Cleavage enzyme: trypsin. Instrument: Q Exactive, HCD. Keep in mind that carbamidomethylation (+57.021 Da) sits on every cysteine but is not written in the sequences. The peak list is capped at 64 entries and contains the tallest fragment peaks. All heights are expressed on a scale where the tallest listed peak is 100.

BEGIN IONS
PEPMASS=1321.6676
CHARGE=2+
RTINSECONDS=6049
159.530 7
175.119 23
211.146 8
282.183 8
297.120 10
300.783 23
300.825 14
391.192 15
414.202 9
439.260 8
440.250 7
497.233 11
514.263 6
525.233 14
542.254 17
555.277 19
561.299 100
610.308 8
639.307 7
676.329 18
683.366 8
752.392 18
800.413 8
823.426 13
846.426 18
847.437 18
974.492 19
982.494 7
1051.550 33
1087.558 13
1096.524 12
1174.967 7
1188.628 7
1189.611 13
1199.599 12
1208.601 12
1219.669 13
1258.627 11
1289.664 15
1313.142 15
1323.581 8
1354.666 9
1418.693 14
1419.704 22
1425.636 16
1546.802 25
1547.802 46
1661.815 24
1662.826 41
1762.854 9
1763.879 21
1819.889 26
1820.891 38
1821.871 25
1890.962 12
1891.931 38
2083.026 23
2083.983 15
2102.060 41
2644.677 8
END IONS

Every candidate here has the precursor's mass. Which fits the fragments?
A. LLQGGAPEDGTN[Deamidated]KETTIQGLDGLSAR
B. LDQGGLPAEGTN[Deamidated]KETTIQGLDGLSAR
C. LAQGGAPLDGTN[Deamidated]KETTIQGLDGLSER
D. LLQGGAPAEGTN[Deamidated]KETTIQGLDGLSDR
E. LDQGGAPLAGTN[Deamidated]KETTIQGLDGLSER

It's E: LDQGGAPLAGTN[Deamidated]KETTIQGLDGLSER. Matching the b and y ions to the spectrum gives 2 for A, 4 for B, 16 for C, 2 for D and 21 for E.

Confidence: 98%
Labelled peaks:
561.299	y5+
1547.802	y14+ isotope
1662.826	y15+ isotope
1820.891	y17+ isotope
1819.889	y17+
1546.802	y14+
1661.815	y15+
2083.026	y20-H2O+
175.119	y1+
1419.704	y13+ isotope
974.492	y9+
555.277	internal-PLAGTN[Deamidated]
752.392	b8+
676.329	y6+
847.437	y8+ isotope
846.426	y8+
542.254	b6+
1289.664	y12+
1313.142	prec-NH3++
391.192	y3+
1418.693	y13+
525.233	b6-NH3+
823.426	b9+
1087.558	y10+
1890.962	y18+
1096.524	b12+
414.202	b4+
1762.854	y16+
639.307	b7+
1188.628	y11+
440.250	internal-PLAGT
514.263	a6+